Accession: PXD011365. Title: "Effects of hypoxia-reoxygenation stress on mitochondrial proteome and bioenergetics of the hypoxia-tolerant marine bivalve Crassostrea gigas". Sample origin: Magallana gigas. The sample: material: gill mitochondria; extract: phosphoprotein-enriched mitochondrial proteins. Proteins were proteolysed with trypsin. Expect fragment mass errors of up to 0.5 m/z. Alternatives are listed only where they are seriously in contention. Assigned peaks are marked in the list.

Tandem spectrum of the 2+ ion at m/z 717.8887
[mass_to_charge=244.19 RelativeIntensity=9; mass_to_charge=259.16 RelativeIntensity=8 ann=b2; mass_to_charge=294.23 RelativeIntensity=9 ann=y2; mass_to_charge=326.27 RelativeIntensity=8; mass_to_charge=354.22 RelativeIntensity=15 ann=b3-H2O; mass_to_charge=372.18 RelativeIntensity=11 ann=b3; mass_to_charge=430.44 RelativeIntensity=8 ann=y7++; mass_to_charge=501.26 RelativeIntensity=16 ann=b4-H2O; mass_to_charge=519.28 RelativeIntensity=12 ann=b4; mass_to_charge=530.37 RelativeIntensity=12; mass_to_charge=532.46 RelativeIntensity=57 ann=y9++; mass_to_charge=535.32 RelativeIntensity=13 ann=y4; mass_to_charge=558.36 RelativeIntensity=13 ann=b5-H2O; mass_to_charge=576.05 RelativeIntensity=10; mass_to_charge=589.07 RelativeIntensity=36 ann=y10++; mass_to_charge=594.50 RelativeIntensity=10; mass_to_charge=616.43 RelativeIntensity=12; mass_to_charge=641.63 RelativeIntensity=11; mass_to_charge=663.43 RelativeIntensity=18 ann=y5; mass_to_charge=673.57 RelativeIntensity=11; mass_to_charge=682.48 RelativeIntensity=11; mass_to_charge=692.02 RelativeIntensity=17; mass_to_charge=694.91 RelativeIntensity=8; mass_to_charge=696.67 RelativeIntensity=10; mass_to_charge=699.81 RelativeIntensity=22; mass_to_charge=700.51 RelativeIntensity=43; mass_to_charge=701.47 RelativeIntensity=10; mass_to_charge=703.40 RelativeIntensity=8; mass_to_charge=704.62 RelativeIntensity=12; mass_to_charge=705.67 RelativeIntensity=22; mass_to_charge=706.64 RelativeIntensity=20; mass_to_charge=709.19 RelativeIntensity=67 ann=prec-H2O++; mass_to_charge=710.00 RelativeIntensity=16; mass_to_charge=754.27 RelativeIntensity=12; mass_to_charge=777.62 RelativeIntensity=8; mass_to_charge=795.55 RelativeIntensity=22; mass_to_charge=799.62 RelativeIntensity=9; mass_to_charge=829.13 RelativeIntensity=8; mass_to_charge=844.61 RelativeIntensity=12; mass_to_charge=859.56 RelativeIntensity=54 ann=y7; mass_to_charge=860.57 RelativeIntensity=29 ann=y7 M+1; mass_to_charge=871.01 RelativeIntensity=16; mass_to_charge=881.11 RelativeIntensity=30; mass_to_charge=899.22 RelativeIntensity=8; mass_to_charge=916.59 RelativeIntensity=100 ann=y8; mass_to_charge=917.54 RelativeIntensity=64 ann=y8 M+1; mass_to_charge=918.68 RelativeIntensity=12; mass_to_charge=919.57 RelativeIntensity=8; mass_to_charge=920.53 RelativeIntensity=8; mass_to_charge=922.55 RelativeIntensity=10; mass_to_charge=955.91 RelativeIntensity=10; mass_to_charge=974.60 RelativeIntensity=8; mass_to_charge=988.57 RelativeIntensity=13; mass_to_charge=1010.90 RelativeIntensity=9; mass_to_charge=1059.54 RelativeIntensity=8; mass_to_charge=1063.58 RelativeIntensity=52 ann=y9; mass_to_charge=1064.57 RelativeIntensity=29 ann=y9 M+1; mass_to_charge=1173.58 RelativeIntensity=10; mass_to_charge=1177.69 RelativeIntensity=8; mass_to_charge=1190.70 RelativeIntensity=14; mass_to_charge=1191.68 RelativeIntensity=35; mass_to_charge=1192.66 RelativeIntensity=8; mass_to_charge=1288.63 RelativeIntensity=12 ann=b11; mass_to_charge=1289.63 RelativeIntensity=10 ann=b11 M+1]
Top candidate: EEIFGPVQQLFK
Match confidence: highly likely
Modified residues: none; Elemental formula: C68H103N15O19; Calculated monoisotopic mass: 1433.7555 Da; Mass error: +5.1 ppm; Matched intensity: 53%; Observed mass: 1433.763 Da; Order not shown by the fragments: P6-V7, Q9-L10